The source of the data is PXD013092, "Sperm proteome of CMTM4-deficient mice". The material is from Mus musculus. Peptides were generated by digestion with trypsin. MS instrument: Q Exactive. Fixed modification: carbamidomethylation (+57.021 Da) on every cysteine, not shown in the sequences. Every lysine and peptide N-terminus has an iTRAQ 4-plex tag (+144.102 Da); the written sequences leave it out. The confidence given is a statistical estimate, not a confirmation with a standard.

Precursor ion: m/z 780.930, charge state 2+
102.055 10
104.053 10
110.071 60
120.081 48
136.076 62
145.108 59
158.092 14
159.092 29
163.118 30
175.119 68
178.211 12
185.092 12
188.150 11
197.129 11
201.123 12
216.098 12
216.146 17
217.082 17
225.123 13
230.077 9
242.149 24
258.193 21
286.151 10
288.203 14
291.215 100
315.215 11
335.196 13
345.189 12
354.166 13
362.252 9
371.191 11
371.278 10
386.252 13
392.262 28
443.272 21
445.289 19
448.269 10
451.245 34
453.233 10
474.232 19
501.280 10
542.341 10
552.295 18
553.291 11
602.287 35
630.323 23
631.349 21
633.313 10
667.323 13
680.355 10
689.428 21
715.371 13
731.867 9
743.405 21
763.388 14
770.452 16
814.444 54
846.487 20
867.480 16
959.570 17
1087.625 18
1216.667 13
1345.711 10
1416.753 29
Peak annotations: {"175.119": "y1 +R", "846.487": "y7", "959.570": "y8 +I", "1087.625": "y9 +Q", "1216.667": "y10 +E", "1345.711": "y11 +E", "216.146": "b1 +A", "345.189": "b2 +E", "474.232": "b3 +E", "602.287": "b4 +Q", "715.371": "b5 +I", "158.092": "y1-NH3", "286.151": "y2-NH3", "188.150": "a1", "371.191": "int EQI", "102.055": "imm. E", "104.053": "imm. M", "145.108": "tag ion"}
Ranking:
#1 AEEQIMSVILQR, probability 99%
Share of listed intensity explained: 27%
Bonds covered: 6 of 11
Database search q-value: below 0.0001
From protein: Deleted in lung and esophageal cancer 1 (Dlec1, D3Z6E8)
Protein positions: 1356-1367
Protein's organism: Mus musculus
Neutral mass: 1559.845 Da
Residues whose order the peaks leave open: M6-Q11